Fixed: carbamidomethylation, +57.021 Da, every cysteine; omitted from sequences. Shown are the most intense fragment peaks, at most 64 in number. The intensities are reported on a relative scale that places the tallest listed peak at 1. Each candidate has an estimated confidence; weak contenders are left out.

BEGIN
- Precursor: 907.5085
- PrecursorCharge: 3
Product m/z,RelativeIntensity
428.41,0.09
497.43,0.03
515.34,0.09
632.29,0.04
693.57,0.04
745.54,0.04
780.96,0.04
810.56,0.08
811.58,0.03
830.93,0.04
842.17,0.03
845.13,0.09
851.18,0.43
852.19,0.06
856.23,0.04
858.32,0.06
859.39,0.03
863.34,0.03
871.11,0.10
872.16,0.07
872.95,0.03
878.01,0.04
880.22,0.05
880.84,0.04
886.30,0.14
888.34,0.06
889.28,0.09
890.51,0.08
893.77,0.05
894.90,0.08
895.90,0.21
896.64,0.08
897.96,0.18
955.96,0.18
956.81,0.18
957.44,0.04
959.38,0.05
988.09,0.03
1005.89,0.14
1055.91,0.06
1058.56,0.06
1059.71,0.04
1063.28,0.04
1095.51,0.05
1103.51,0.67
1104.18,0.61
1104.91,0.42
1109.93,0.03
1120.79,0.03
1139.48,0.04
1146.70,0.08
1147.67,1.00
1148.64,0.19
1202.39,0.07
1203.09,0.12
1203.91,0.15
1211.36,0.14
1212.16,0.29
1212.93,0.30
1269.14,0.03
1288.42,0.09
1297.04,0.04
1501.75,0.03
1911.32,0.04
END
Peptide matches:
- GLKESPVVPLAESELLAEILEEARK | 0.90
Formula: C121H206N30O40
Calculated mass: 2719.5008 Da
Mass error: +1.1 ppm
Bond coverage: 10 of 24
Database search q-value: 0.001
Organism: Mus musculus
Labelled peaks: 1103.51 -> y20++ | 851.18 -> y15++ | 955.96 -> y17++ | 1211.36 -> y22++ | 1005.89 -> y18++ | 1203.09 -> y22-H2O++ or y22-NH3++ | 428.41 -> b4+ | 515.34 -> b5+ | 810.56 -> b8+ | 1058.56 -> y9+ | 632.29 -> y5+ | 1059.71 -> y9+ isotope | 745.54 -> y6+ | 1109.93 -> b21++ | 811.58 -> b8+ isotope

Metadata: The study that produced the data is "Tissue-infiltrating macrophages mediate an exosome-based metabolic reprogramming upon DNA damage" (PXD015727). Origin (species): Mus musculus. Conditions of this sample: run type: fraction series; material: bone marrow-derived macrophage conditioned medium; medium: serum-free medium; time: 24 hours culture; extract: SDS-PAGE gel slices, in-gel trypsin digest. Digestion enzyme: trypsin. Instrument: LTQ Orbitrap. Expect fragment mass errors of up to 0.5 m/z.